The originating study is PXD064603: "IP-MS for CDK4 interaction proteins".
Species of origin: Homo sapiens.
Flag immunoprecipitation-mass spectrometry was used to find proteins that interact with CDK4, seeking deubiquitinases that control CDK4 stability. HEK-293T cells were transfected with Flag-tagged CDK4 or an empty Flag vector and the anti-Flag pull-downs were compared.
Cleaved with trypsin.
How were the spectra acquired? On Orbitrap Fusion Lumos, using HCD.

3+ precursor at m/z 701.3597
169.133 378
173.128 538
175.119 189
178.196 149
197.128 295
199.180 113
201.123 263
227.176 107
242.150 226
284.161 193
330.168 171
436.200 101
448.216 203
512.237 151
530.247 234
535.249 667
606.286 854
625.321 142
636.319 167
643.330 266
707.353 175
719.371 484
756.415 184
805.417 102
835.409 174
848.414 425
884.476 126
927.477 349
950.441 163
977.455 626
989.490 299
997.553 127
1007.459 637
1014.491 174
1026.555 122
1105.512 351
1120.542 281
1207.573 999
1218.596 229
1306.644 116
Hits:
* SLEAEILQLQEELASSE(cam)R [favoured]
Peak annotations:
y1 175.119
y3 448.216
y4 535.249
y5 606.286
y6 719.371
y7 848.414
y8 977.455
y9 1105.512
y10 1218.596
b2 201.123
b3 330.168
b5 530.247
b6 643.330
b7 756.415
b8 884.476
b9 997.553
b5-H2O 512.237
b6-H2O 625.321
a2 173.128
internal-IL-CO 199.180
internal-IL 227.176
internal-LQ 242.150